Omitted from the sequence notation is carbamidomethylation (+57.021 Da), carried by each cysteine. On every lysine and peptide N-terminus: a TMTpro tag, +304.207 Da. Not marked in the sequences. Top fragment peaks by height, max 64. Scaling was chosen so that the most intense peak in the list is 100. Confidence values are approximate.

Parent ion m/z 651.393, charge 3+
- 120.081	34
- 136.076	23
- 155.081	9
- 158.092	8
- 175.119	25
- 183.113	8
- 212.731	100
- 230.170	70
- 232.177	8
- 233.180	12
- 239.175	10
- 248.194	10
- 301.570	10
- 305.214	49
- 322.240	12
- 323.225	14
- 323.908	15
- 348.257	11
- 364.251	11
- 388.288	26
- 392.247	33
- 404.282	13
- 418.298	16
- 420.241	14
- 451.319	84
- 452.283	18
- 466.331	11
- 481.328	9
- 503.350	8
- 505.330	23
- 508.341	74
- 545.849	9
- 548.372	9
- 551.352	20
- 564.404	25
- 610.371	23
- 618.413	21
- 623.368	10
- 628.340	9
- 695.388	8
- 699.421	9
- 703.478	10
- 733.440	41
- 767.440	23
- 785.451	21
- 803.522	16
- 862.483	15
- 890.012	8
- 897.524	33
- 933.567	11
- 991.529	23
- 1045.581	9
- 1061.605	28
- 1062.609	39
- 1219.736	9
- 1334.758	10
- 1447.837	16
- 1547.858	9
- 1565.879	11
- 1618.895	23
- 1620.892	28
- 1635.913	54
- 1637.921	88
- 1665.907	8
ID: SILDEELQRLK
How sure: very strong, 99%
Lower-ranked matches: n/a
Chemical formula: C74[13C]14H152N18[15N]4O26
Calculated monoisotopic mass: 1951.1599 Da
Cleavages seen: 8 of 10
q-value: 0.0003
Species: Rattus norvegicus
Residues whose order the peaks leave open: L7-R9
Fragment ions:
305.214: whole tag
364.251: a1
392.247: b1
451.319: y1
481.328: y5^2+
505.330: b2
545.849: y6^2+
564.404: y2
610.371: y7^2+
618.413: b3
703.478: y3-NH3
733.440: b4
862.483: b5
991.529: b6
1219.736: y7
1334.758: y8
1447.837: y9

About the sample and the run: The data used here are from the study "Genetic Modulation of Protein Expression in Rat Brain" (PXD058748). The sample comes from Rattus norvegicus. Sample details: material: whole brain. The peptides result from digestion with trypsin. Peptides were fragmented with HCD and the spectra were recorded on Orbitrap Fusion.